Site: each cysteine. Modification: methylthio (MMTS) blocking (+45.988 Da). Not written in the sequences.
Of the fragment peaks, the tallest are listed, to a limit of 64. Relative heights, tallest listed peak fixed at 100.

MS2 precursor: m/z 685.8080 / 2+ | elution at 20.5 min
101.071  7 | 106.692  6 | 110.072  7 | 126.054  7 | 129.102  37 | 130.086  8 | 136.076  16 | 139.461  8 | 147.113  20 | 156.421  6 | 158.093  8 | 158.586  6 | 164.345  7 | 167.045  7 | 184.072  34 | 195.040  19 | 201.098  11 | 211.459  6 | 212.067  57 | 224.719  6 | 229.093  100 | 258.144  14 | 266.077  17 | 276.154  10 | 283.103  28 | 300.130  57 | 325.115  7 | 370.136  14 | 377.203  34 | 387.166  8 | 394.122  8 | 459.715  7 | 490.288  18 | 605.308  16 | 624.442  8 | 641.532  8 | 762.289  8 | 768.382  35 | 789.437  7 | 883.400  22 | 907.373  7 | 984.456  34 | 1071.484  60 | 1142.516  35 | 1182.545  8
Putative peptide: NNASTDYDLTEK (0.99)
Modifications: none; Monoisotopic mass: 1369.5998 Da; Share of listed intensity explained: 75%; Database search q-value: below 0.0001; Protein match: Putative ribosomal protein L3e (Q0PWV3); Neutral mass: 1369.601 Da
Fragment annotation:
| m/z | ion |
|---|---|
| 229.093 | b2 |
| 1071.484 | y9 |
| 212.067 | b2-NH3 |
| 300.130 | b3 |
| 129.102 | y1-H2O |
| 768.382 | y6 |
| 1142.516 | y10 |
| 377.203 | y3 |
| 984.456 | y8 |
| 283.103 | b3-NH3 |
| 883.400 | y7 |
| 147.113 | y1 |
| 490.288 | y4 |
| 136.076 | imm. Y |
| 605.308 | y5 |
| 370.136 | b4-NH3 |
| 258.144 | y2-H2O |
| 201.098 | a2 |
| 276.154 | y2 |
| 394.122 | int. DYD |
| 130.086 | y1-NH3 |
| 387.166 | b4 |

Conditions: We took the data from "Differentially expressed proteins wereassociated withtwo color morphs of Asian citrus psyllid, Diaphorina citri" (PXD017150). The specimen is from Diaphorina citri. The study compares protein profiles of blue and non-blue (gray and yellow) color morphs of the Asian citrus psyllid, which differ in flight capacity and in how efficiently they transmit the Huanglongbing-associated bacterium. It also asks how infection with that bacterium changes the abundance of immunity-related proteins in each morph. The protease here was trypsin. The mass spectrometer used for acquisition was Q Exactive.